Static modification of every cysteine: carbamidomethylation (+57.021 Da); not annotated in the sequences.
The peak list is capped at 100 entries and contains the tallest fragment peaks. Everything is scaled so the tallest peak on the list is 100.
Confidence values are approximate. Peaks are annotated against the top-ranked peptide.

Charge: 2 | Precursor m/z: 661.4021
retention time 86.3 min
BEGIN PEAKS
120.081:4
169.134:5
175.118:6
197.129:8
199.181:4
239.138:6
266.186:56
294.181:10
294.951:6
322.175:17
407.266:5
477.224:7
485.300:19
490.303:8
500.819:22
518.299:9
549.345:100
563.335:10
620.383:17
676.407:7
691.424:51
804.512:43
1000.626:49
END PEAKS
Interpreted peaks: 549.35 y4, 620.38 y5 +A, 691.42 y6 +A, 804.51 y7 +I, 1000.63 y9 +PV, 500.82 y9 2+, 322.18 b3 +(pyro)-QLP, 518.30 b5 +PV, 197.13 a2, 294.18 a3, 490.30 a5, 407.27 internal-LPPV, 120.08 immonium F
Top candidate: (pyro)-QLPPVIAAVFRK
Confidence in the match: high
Modifications: cyclisation to pyroglutamate on the N-terminus | Monoisotopic mass: 1320.7918 Da | Error: -1.6 ppm | Share of listed intensity explained: 73% | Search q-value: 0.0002

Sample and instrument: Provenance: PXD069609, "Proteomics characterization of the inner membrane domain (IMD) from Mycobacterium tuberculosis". The sample derives from Mycobacterium tuberculosis TBR27. Recorded for this sample: material: inner membrane domain fraction; medium: Middlebrook 7H9 with OADC. The enzyme used for digestion was trypsin. MS/MS acquired on Q Exactive.